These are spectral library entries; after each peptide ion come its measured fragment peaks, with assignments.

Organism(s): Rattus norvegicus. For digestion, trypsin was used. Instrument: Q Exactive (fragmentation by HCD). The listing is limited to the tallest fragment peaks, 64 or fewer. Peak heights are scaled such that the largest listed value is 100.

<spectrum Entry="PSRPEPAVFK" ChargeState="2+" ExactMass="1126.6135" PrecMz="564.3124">
<mzs>141.066 147.113 147.126 169.098 169.134 173.129 175.119 181.109 185.093 197.130 201.123 209.103 219.150 227.104 231.125 231.151 268.167 276.172 277.153 278.155 279.134 288.204 294.142 294.181 316.151 317.155 318.154 322.188 324.168 332.675 341.193 354.197 368.192 393.252 403.734 417.728 462.269 555.299 561.341 567.288 567.382 575.349 604.348 648.305 707.383 712.414 717.369 718.361 735.379 787.434 806.277 806.451 813.461 816.443 817.423 818.444 834.446 919.467 953.519 981.513 990.508 998.542 999.536 1030.573</mzs>
<intensities>2 58 2 4 2 3 8 2 2 3 6 5 3 4 2 3 4 13 2 3 5 4 2 83 4 4 6 3 3 6 12 4 11 6 3 5 8 4 8 26 2 8 4 2 12 6 2 3 64 7 3 65 3 2 2 2 100 5 28 32 3 2 5 2</intensities>
<ann>"" "y1" "" "int. PA" "" "" "" "" "b2" "" "" "" "" "int. PE" "" "" "int. PAV" "y2-H2O" "y2-NH3" "" "" "" "" "y2" "" "" "" "" "b3-NH3" "b6++" "b3" "" "b7++" "y3" "" "b8++" "" "" "y5" "b5" "" "" "" "" "a7" "" "b7-H2O" "" "b7" "y7" "" "a8" "" "b8-H2O" "b8-NH3" "" "b8" "" "a9" "b9" "" "" "" "y9"</ann>
</spectrum>
Certainty: firm